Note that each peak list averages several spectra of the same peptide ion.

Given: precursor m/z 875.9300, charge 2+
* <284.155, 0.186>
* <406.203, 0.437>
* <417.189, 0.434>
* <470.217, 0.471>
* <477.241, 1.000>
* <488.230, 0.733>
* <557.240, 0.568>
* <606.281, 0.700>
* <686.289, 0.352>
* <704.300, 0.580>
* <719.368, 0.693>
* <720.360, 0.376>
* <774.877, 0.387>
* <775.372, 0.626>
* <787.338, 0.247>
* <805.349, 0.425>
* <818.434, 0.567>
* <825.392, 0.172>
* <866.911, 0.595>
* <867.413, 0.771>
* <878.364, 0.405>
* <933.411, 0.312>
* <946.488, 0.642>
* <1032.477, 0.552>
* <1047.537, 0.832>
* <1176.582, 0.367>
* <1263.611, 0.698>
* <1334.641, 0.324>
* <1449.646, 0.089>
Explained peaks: 477.241 y4 | 1047.537 y9 | 867.413 precursor-NH3²⁺ | 488.230 b5 | 606.281 y5 | 1263.611 y11 | 719.368 y6 | 946.488 y8 | 775.372 y14²⁺ 13C | 866.911 precursor-H2O²⁺ | 704.300 b7 | 557.240 b6-H2O | 818.434 y7 | 1032.477 b10 | 470.217 b5-H2O | 406.203 y3 | 417.189 b4 | 805.349 b8 | 774.877 y14²⁺ | 720.360 y6 13C | 1176.582 y10 | 686.289 b7-H2O | 1334.641 y12 | 933.411 b9 | 787.338 b8-H2O | 284.155 b3-H2O | 825.392 y15²⁺ | 1449.646 y13
Best match: TTVDASETQVIEAMQK
ID confidence: almost certain
Next best: none close
Modified residues: none | Monoisotopic mass: 1749.8455 Da | Share of listed intensity explained: 97% | Residues the ladder does not order: M14-K16

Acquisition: Sample organism: Zea mays. Fragmentation mode: CID.